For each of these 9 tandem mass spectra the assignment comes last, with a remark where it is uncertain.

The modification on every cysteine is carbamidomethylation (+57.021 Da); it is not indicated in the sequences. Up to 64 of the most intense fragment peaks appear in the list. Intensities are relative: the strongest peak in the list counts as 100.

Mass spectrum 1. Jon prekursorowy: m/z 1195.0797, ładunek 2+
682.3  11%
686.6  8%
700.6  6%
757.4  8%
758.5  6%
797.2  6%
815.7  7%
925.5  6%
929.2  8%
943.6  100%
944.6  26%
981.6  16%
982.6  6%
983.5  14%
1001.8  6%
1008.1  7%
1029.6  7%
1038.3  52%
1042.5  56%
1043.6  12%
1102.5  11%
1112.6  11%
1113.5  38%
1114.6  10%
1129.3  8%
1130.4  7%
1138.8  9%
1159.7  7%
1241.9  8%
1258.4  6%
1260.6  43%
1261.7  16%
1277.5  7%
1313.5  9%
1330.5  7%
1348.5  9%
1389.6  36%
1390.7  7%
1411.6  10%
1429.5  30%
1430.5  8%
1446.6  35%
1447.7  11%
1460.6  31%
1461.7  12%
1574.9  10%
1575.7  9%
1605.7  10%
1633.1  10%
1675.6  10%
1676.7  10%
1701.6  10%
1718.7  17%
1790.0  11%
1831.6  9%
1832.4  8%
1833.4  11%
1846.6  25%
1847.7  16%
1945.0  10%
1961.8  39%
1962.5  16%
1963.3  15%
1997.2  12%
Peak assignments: y7 (757.4), y9 (943.6), y10 (1042.5), y11 (1113.5), y12 (1260.6), y13 (1389.6), y14 (1460.6), y15 (1574.9), y17 (1790.0), y19 (1961.8), y19(2+) (981.6), y20(2+) (1038.3), y21(2+) (1102.5), b9 (929.2), b11 (1129.3), b14 (1446.6), y9-H2O (925.5), b8-H2O (797.2), b10-NH3 (983.5), b12-H2O (1258.4), b13-NH3 (1330.5), b14-NH3 (1429.5), y16 or a17 (1675.6), y9 isotope (944.6), y10 isotope (1043.6), y11 isotope (1114.6), y12 isotope (1261.7), y13 isotope (1390.7), b14-NH3 isotope (1430.5), b14 isotope (1447.7), y14 isotope (1461.7), y15 isotope (1575.7)
Likeliest peptide: NAELN[Deamidated]GNTNAEFAVGEAETVIPK
Confidence: moderate, 75%
Lower-ranked matches: NAELNGNTN[Deamidated]AEFAVGEAETVIPK, very weak, 10%; NAELNGN[Deamidated]TNAEFAVGEAETVIPK, very weak, 10%
The peaks do not settle the modification site.

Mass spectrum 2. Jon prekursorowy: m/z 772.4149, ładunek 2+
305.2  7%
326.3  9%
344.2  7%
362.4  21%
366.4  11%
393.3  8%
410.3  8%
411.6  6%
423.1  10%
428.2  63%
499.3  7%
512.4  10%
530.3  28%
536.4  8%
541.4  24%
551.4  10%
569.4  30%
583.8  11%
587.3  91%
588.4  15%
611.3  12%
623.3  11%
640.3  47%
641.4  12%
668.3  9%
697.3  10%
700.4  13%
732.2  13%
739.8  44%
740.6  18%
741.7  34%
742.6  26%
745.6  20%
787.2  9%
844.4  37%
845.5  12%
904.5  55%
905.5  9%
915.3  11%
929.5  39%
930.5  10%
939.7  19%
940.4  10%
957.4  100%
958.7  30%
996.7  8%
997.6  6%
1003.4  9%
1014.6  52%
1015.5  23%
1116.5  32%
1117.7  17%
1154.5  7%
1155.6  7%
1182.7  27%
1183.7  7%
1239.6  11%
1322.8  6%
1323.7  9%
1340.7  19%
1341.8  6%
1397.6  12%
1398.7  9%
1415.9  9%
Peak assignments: y3 (305.2), y4 (362.4), y6 (530.3), y7 (587.3), y8 (700.4), y10 (904.5), y12 (1116.5), b3 (428.2), b4 (541.4), b5 (640.3), b7 (844.4), b8 (957.4), b9 (1014.6), b11 (1182.7), b12 (1239.6), b13 (1340.7), b14 (1397.6), y4-H2O (344.2), y6-H2O (512.4), y7-H2O (569.4), b3-H2O (410.3), b5-NH3 (623.3), b9-H2O (996.7), b13-H2O (1322.8), b13-NH3 (1323.7), y7 isotope (588.4), b5 isotope (641.4), b7 isotope (845.5), y10 isotope (905.5), b9 isotope (1015.5), y12 isotope (1117.7), b11 isotope (1183.7), b13 isotope (1341.8), b14 isotope (1398.7)
Likeliest peptide: [Acetyl]-RNDLVFGIGPAGTGK
Confidence: strong, 85%

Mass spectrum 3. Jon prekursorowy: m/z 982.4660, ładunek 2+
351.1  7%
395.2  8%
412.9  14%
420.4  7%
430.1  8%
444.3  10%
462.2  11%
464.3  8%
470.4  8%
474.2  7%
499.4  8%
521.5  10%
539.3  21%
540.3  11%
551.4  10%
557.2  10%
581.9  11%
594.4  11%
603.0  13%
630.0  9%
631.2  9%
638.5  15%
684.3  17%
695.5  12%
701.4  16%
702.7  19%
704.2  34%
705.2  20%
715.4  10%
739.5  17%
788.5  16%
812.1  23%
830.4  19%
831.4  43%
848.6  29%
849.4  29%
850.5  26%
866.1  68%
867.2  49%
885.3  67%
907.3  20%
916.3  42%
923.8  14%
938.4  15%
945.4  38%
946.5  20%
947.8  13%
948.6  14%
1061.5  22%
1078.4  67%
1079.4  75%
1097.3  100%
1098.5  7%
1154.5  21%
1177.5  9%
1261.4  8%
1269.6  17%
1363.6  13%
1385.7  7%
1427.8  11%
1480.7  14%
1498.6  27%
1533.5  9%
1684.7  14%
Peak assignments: y3 (351.1), y11 (1079.4), b5 (430.1), b10 (885.3), b12 (1097.3), b13 (1154.5), b14 (1269.6), b17 (1498.6), b19 (1684.7), y11-H2O (1061.5), b17-H2O (1480.7)
Likeliest peptide: TADAAGLDAVVLGDGTADAFN
Confidence: very strong, 99%

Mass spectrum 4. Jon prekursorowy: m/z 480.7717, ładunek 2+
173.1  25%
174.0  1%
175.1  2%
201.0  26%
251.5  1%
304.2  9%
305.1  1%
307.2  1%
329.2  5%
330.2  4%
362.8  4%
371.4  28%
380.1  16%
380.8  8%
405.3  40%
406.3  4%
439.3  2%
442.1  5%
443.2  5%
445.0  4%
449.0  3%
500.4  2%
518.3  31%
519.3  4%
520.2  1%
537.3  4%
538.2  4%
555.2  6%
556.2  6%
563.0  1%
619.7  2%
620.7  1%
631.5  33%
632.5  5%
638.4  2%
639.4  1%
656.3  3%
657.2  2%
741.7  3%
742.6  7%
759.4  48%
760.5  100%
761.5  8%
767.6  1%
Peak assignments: y2 (304.2), y3 (405.3), y4 (518.3), y5 (631.5), y6 (760.5), y6(2+) (380.8), b2 (201.0), b3 (330.2), y4-H2O (500.4), a2 (173.1), y3 isotope (406.3), y4 isotope (519.3), y5 isotope (632.5), y6 isotope (761.5)
Likeliest peptide: TVQ[Deamidated]LLTER
Confidence: strong, 95%

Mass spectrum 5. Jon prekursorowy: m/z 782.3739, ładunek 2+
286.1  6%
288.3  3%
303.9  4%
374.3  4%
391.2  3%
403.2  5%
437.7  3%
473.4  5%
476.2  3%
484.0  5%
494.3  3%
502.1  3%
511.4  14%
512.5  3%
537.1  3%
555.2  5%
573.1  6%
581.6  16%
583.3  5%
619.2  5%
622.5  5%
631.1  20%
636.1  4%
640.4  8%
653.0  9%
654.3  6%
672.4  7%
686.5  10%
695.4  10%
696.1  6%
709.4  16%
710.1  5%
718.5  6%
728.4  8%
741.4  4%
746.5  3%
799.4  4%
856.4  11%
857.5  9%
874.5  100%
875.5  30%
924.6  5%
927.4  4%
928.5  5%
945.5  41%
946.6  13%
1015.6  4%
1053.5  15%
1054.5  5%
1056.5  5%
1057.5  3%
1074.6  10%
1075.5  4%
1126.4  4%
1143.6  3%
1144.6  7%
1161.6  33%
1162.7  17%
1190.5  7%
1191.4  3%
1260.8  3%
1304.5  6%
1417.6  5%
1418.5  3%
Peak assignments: y3 (374.3), y4 (511.4), y5 (640.4), y7 (874.5), y7(2+) (437.7), y8 (945.5), y8(2+) (473.4), y9 (1074.6), y10 (1161.6), y10(2+) (581.6), y11 (1260.8), y11(2+) (631.1), y12(2+) (695.4), b4 (403.2), b6 (619.2), b10 (1053.5), b11 (1190.5), b12 (1304.5), b12(2+) (653.0), b13 (1417.6), b13(2+) (709.4), y4-NH3 (494.3), y7-H2O (856.4), y8-NH3 (928.5), y9-H2O (1056.5), y10-H2O (1143.6), y10-NH3 (1144.6), y12-H2O(2+) (686.5), b3-H2O (286.1), b7-H2O (672.4), y4 isotope (512.5), y7 isotope (875.5), y8 isotope (946.6), b10 isotope (1054.5), y9 isotope (1075.5), y10 isotope (1162.7), b11 isotope (1191.4), b13 isotope (1418.5)
Likeliest peptide: SSEVSEAPHEHNLK
Confidence: very strong, 99%

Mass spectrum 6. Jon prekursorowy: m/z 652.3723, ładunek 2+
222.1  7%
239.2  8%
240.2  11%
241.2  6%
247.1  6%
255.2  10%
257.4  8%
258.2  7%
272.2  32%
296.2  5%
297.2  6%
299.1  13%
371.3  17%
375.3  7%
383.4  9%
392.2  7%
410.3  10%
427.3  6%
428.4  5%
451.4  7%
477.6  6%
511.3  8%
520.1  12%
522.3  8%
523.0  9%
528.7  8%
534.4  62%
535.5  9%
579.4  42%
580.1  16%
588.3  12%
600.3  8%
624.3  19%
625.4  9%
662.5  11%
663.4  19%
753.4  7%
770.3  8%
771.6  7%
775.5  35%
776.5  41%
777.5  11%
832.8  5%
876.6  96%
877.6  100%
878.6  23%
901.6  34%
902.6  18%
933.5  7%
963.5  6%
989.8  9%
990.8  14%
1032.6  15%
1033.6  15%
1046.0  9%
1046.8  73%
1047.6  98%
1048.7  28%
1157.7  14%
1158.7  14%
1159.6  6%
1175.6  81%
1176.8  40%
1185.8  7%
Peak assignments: y2 (272.2), y3 (371.3), y4 (534.4), y5 (663.4), y6 (776.5), y7 (877.6), y9 (1047.6), y10 (1175.6), y10(2+) (588.3), b2 (257.4), b4 (427.3), b7 (770.3), b8 (933.5), b9 (1032.6), y2-NH3 (255.2), y10-H2O (1157.7), b2-H2O (239.2), b2-NH3 (240.2), b3-H2O (296.2), b3-NH3 (297.2), b4-NH3 (410.3), b5-NH3 (511.3), b6-NH3 (624.3), b7-NH3 (753.4), y4 isotope (535.5), b6-NH3 isotope (625.4), y6 isotope (777.5), y7 isotope (878.6), y9 isotope (1048.7), y10 isotope (1176.8)
Likeliest peptide: KQGITIQ[Deamidated]YVPR
Confidence: strong, 95%

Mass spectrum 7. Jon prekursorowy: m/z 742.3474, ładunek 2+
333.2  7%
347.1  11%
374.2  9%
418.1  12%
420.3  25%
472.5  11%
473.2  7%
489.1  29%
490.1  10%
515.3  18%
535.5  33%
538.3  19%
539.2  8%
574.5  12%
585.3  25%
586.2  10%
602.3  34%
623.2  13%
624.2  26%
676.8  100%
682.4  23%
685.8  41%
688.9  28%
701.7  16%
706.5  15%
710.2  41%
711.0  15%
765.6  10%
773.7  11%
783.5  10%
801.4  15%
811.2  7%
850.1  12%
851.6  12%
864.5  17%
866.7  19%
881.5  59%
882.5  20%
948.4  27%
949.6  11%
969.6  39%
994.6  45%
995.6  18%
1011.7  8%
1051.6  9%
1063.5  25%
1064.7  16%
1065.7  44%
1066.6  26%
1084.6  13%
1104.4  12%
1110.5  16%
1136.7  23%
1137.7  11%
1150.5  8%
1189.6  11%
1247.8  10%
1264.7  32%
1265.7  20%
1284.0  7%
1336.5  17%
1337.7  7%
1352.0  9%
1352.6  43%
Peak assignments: y2 (333.2), y3 (420.3), y4 (535.5), y5 (682.4), y7 (881.5), y8 (994.6), y9 (1065.7), y10 (1136.7), y11 (1264.7), y12(2+) (706.5), b6 (602.3), b8 (801.4), b10 (1063.5), b11 (1150.5), b6-NH3 (585.3), b8-H2O (783.5), b6-NH3 isotope (586.2), y7 isotope (882.5), y8 isotope (995.6), b10 isotope (1064.7), y9 isotope (1066.6), y10 isotope (1137.7), y11 isotope (1265.7)
Likeliest peptide: AM[Oxidation]QAALQAFDSWK isolated at M+1
Confidence: strong, 90%

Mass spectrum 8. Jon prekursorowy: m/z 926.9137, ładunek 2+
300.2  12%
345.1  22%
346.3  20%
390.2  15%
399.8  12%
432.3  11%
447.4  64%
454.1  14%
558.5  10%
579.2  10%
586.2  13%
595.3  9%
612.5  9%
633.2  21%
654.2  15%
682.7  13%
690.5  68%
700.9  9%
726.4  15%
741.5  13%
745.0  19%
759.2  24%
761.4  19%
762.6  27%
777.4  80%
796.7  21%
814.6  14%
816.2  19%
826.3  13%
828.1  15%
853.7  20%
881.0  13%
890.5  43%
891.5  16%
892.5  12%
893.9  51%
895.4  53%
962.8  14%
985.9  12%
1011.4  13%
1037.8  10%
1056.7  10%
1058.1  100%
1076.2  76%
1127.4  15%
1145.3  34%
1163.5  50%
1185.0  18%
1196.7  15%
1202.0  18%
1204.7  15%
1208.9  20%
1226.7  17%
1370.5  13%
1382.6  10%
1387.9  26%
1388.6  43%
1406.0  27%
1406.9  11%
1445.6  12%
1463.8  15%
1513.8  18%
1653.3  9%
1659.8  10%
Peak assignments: nothing assigned
Likeliest peptide: no reliable match

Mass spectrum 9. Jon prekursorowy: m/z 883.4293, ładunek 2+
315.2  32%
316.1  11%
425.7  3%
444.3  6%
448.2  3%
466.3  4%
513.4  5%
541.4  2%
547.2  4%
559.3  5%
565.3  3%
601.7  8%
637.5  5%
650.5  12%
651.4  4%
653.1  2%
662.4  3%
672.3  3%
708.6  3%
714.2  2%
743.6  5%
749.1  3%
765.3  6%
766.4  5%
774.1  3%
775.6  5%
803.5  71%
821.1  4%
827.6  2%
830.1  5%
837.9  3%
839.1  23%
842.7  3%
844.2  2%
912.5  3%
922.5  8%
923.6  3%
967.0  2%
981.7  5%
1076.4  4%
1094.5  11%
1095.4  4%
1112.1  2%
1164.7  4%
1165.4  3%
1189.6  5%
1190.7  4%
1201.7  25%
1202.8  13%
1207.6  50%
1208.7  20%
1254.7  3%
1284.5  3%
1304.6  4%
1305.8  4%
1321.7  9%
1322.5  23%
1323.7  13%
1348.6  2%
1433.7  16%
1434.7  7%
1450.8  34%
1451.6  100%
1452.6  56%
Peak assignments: y3 (315.2), y4 (444.3), y5 (559.3), y6 (672.3), y8 (922.5), y10 (1164.7), b7 (844.2), b9 (1094.5), b10 (1207.6), b11 (1322.5), b12 (1451.6), b14(2+) (839.1), b9-H2O (1076.4), b10-H2O (1189.6), b11-H2O (1304.6), b12-H2O (1433.7), y8 isotope (923.6), b9 isotope (1095.4), b10-H2O isotope (1190.7), b10 isotope (1208.7), b11 isotope (1323.7), b12 isotope (1452.6)
Likeliest peptide: ELTEEELHLLN[Deamidated]EPQA
Confidence: very strong, 98%

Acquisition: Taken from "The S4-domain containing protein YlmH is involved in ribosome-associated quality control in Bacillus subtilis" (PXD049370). Species sampled: Bacillus subtilis subsp. subtilis str. 168. The study looks for new ribosome rescue factors in Bacillus subtilis and identifies YlmH as a ribosome-associated quality control factor. Proteomics of anti-FLAG pull-downs (YlmH-FLAG, other tagged proteins and an untagged control) confirmed that YlmH co-purifies with 50S ribosomal subunit proteins. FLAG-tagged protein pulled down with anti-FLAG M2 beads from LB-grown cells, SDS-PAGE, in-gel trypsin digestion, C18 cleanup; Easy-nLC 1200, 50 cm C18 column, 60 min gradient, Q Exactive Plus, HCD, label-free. The proteins had been digested by trypsin. Acquisition instrument: Q Exactive Plus. Fragment m/z values are accurate only to about 0.5.